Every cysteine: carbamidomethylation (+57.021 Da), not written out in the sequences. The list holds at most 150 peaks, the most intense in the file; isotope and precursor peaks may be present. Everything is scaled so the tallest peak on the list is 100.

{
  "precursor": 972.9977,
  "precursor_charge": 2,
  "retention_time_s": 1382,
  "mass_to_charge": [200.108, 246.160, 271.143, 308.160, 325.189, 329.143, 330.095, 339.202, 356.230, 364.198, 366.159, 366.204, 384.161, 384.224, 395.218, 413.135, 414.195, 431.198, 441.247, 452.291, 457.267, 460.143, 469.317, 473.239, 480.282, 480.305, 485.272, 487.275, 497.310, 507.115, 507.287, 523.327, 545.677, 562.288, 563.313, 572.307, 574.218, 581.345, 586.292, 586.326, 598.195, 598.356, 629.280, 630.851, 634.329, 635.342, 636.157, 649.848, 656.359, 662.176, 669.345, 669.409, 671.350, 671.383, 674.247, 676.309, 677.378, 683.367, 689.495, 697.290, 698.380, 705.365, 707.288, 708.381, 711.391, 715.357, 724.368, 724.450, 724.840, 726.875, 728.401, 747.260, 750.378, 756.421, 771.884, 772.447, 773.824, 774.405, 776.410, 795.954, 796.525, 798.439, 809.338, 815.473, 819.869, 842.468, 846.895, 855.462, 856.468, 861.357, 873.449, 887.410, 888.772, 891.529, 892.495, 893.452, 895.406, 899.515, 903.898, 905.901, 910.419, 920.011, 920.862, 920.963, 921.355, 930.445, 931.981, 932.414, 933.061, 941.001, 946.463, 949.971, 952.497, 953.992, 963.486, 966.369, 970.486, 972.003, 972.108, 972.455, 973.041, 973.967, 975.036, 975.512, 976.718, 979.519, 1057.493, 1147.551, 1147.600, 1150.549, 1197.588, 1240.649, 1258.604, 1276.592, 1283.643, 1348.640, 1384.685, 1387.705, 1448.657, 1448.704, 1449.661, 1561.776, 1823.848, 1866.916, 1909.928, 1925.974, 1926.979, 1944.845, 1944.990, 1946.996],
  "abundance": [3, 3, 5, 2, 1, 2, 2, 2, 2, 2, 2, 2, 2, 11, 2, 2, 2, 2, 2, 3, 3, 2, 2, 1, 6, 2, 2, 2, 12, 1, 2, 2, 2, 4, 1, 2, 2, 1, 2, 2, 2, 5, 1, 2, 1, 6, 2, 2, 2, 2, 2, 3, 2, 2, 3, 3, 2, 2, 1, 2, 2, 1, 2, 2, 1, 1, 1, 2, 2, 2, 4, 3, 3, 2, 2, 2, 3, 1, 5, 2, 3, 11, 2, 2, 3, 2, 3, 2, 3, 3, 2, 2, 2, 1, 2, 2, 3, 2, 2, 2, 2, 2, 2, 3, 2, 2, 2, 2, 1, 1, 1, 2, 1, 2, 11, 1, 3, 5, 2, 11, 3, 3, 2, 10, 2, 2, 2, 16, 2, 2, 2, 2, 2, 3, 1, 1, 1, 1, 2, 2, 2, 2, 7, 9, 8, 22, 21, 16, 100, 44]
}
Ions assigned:
m/z 246.160: y2 +AR
m/z 634.329: y5 +QM(ox)L
m/z 705.365: y6 +A
m/z 776.410: y7 +A
m/z 975.512: y9 +AQ
m/z 1147.551: y11 +GD
m/z 1276.592: y12 +E
m/z 1448.657: y14 +TA
m/z 724.840: y14++
m/z 1561.776: y15 +I
m/z 873.449: y17++ +AI
m/z 271.143: b3 +QAA
m/z 384.224: b4 +I
m/z 497.310: b5 +I
m/z 598.356: b6 +T
m/z 798.439: b8 +AE
m/z 855.462: b9 +G
m/z 970.486: b10 +D
m/z 1258.604: y12-H2O
m/z 1283.643: y13-CH4SO
m/z 1384.685: y14-CH4SO
m/z 480.282: b5-NH3
m/z 356.230: a4
m/z 469.317: a5
m/z 941.001: parent-CH4SO++
m/z 1944.990: parent
m/z 1449.661: y14 M+1
Suggested sequence: QAAIITAEGDAQAAQM(ox)LAR (prob. 0.99)
Modified residues: oxidation on M16; Molecular formula: C80H137N25O29S; Calculated monoisotopic mass: 1943.9735 Da; Cleavages seen: 13 of 18; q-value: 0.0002; Precursor neutral mass: 1943.981 Da

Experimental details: Proteins were digested with trypsin. Instrument | timsTOF Pro.